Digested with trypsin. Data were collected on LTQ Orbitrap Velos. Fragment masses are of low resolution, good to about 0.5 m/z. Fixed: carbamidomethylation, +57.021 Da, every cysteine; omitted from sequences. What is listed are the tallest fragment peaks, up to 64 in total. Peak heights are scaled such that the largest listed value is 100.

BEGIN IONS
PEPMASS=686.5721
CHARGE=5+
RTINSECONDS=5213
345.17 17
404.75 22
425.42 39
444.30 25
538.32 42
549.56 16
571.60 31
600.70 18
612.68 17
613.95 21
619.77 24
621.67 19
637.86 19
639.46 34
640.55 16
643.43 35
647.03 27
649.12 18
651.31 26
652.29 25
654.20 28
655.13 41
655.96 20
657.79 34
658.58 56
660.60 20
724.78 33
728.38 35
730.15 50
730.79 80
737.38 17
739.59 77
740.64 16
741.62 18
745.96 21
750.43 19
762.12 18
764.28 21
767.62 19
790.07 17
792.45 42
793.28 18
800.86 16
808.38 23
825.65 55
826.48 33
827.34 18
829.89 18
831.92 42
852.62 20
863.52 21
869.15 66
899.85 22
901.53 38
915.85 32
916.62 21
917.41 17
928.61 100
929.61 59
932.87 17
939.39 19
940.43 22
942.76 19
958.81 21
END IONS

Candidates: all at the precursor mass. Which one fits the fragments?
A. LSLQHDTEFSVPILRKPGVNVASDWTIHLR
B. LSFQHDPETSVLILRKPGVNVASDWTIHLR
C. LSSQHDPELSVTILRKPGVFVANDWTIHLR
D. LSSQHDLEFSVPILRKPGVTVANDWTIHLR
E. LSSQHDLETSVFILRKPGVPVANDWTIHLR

Final answer: B, LSFQHDPETSVLILRKPGVNVASDWTIHLR. For the b and y ions, the match counts are 11 for A, 17 for B, 11 for C, 12 for D and 14 for E.

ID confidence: 0.99
Assigned peaks:
y3	425.42
y4	538.32
y5	639.46
y5 isotope	640.55
y17 3+ or b17 3+	655.13
b6	728.38
y21 3+	792.45
y6	825.65
y6 isotope	826.48
y24 3+	901.53
y7	940.43